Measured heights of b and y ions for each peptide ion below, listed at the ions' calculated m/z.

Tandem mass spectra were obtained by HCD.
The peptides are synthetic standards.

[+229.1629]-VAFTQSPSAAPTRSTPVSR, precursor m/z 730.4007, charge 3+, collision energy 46
```text
175.119|76 y1
262.151|13 y2
329.239|80 b1
361.219|5 y3
400.276|100 b2
458.272|29 y4
500.780|5 y9²⁺
536.299|5 y10²⁺
547.344|75 b3
559.320|8 y5
571.817|3 y11²⁺
646.352|21 y6
648.392|44 b4
663.860|9 y13²⁺
707.376|5 y14²⁺
771.405|2 y15²⁺
772.425|2 b13²⁺
776.450|30 b5
821.929|4 y16²⁺
863.482|19 b6
895.463|2 y17²⁺
930.982|2 y18²⁺
1047.567|2 b8
1326.712|2 y13
```

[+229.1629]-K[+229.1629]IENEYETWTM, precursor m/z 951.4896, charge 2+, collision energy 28
```text
150.058|1 y1
251.106|11 y2
437.185|5 y3
536.824|9 b5²⁺
538.233|2 y4
587.428|4 b1
618.355|10 b6²⁺
682.877|43 b7²⁺
700.512|2 b2
733.401|100 b8²⁺
826.440|35 b9²⁺
829.555|3 b3
876.964|35 b10²⁺
1072.640|3 b5
1235.704|3 b6
1364.746|7 b7
1465.794|5 b8
```

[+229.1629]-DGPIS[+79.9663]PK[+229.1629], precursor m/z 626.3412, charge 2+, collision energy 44
```text
345.197|77 b1
376.276|42 y1
402.219|43 b2
473.328|100 y2
499.271|22 b3
612.355|19 b4
```

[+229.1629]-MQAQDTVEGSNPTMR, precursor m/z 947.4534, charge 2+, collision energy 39
```text
175.119|66 y1
306.159|12 y2
361.211|100 b1
407.207|4 y3
489.269|90 b2
504.260|42 y4
560.306|42 b3
618.303|11 y5
688.365|24 b4
705.335|16 y6
762.356|63 y7
803.392|71 b5
891.399|14 y8
904.440|29 b6
990.467|10 y9
1003.508|17 b7
1091.515|52 y10
1132.551|15 b8
1206.542|13 y11
1276.604|6 b10
1334.600|8 y12
1390.647|10 b11
1405.638|13 y13
1533.696|7 y14
1719.788|3 b14
```

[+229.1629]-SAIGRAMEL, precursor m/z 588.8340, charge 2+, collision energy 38
```text
132.102|18 y1
261.145|9 y2
317.202|37 b1
357.727|64 b5²⁺
388.239|41 b2
392.185|4 y3
393.245|15 b6²⁺
458.765|26 b7²⁺
501.323|66 b3
523.287|100 b8²⁺
558.345|23 b4
619.323|4 y5
676.345|23 y6
789.429|16 y7
860.466|30 y8
```

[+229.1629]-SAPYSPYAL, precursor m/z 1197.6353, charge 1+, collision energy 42
```text
203.139|2 y2
317.202|100 b1
366.202|1 y3
388.239|75 b2
463.255|2 y4
485.292|12 b3
648.355|13 b4
735.387|6 b5
```

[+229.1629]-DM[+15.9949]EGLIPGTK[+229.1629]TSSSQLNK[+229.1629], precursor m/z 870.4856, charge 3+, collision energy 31
```text
345.197|12 b1
376.276|10 y1
490.319|8 y2
492.233|4 b2
603.403|6 y3
621.275|6 b3
678.297|2 b4
725.935|6 y9²⁺
731.461|4 y4
758.926|8 b10²⁺
776.459|2 y10²⁺
791.381|14 b5
809.450|6 b11²⁺
818.493|8 y5
853.496|100 y12²⁺
896.482|4 b13²⁺
904.465|34 b6
910.038|12 y13²⁺
939.998|2 b14²⁺
966.580|2 y14²⁺
992.557|10 y7
995.091|14 y15²⁺
1004.027|6 b15²⁺
1059.612|4 y16²⁺
1060.569|6 b16²⁺
1093.605|8 y8
1117.591|4 b17²⁺
1133.130|6 y17²⁺
1551.911|4 y10
1705.985|6 y12
```

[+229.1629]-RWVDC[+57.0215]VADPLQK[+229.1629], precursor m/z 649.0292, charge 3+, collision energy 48
```text
193.639|6 b1²⁺
286.679|6 b2²⁺
336.213|4 b3²⁺
357.739|23 y4²⁺
376.276|43 y1
386.271|16 b1
393.727|100 b4²⁺
473.742|25 b5²⁺
504.334|36 y2
523.276|8 b6²⁺
558.795|4 b7²⁺
572.351|3 b2
580.321|2 y8²⁺
616.308|10 b8²⁺
617.418|16 y3
671.419|5 b3
714.471|25 y4
786.446|24 b4
829.498|2 y5
946.477|4 b5
1116.582|1 b7
1159.634|1 y8
1231.609|4 b8
```

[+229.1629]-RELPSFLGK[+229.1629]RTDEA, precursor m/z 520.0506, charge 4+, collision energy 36
```text
193.639|16 b1²⁺
258.161|50 b2²⁺
314.703|30 b3²⁺
363.229|7 b4²⁺
406.745|18 b5²⁺
480.279|39 b6²⁺
483.935|11 y11³⁺
496.310|30 b9³⁺
503.280|23 y7²⁺
515.314|14 b2
536.821|11 b7²⁺
559.822|36 y8²⁺
620.368|14 b12³⁺
633.356|36 y9²⁺
676.872|64 y10²⁺
725.399|100 y11²⁺
781.941|23 y12²⁺
846.462|9 y13²⁺
```

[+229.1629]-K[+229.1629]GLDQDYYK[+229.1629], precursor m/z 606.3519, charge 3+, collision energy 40
```text
294.218|5 b1²⁺
322.728|10 b2²⁺
376.276|38 y1
379.270|10 b3²⁺
436.784|100 b4²⁺
500.813|8 b5²⁺
539.339|33 y2
558.327|87 b6²⁺
587.428|7 b1
639.858|12 b7²⁺
644.450|4 b2
702.402|40 y3
721.390|4 b8²⁺
757.534|2 b3
817.429|13 y4
872.561|14 b4
945.488|19 y5
1000.619|2 b5
1060.515|6 y6
1115.646|17 b6
1173.599|2 y7
1230.620|8 y8
1278.709|3 b7
1441.773|1 b8
```

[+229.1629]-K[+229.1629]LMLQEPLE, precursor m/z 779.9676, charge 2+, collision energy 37
```text
148.060|11 y1
261.145|52 y2
358.197|60 y3
472.822|62 b4²⁺
487.240|2 y4
536.851|100 b5²⁺
587.428|20 b1
601.373|68 b6²⁺
649.899|28 b7²⁺
700.512|19 b2
706.441|3 b8²⁺
831.553|26 b3
944.637|17 b4
1072.695|21 b5
1201.738|14 b6
```

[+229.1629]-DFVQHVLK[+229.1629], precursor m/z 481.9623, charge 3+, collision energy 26
```text
345.197|3 b1
363.247|18 y4²⁺
376.276|22 y1
427.276|1 y5²⁺
428.729|76 b5²⁺
478.264|35 b6²⁺
489.360|100 y2
492.266|8 b2
534.806|4 b7²⁺
550.345|2 y7²⁺
588.428|38 y3
591.334|18 b3
719.393|59 b4
725.487|9 y4
856.451|5 b5
```